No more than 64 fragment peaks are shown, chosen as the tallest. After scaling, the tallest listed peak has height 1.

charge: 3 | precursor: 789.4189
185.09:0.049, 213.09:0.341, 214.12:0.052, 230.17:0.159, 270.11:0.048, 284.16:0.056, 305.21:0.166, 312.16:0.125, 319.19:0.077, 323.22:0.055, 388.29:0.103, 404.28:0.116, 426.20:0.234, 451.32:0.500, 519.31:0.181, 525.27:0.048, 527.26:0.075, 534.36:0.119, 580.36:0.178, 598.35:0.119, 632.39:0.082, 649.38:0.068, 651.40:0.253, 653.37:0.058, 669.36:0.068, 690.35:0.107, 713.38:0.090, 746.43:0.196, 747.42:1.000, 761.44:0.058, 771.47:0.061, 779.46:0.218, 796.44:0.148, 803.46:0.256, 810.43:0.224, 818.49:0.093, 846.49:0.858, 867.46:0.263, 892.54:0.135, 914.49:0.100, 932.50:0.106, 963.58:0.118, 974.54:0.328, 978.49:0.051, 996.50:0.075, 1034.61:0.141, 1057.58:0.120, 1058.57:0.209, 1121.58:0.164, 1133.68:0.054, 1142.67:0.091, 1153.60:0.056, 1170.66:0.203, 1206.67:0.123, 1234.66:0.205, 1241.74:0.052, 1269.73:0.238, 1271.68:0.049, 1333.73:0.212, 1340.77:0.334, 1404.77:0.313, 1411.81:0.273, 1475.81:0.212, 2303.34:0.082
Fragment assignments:
mz,ion
451.32,y1
598.35,y2
713.38,y3
810.43,y4
867.46,y5
996.50,y6
404.28,b1
519.31,b2
632.39,b3
747.42,b4
846.49,b5
1058.57,b7
1271.68,b9
534.36,y2-CH4SO
649.38,y3-CH4SO
746.43,y4-CH4SO
803.46,y5-CH4SO
932.50,y6-CH4SO
978.49,y6-H2O
818.49,a5
270.11,internal-GPD
312.16,internal-DVP
426.20,internal-PDVN
525.27,internal-PDVNV
305.21,cleaved tag
Candidates:
* [TMTpro]-VDIDVPDVNVEGPDM[Oxidation]K[TMTpro] (prob. 99%)
Mods: a TMTpro tag on the N-terminus, oxidation on M15 and a TMTpro tag on K16 | Error: +0.7 ppm | Intensity explained: 48% | Protein match: AHNAK nucleoprotein (Ahnak, E9Q616) | Location: 4594-4609 | Taxon: Mus musculus | Order taken from the database: P6-D7, V8-N9

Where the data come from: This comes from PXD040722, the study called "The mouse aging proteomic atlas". The material is from Mus musculus. Digestion protease: trypsin. Analysis was carried out on Orbitrap Fusion Lumos.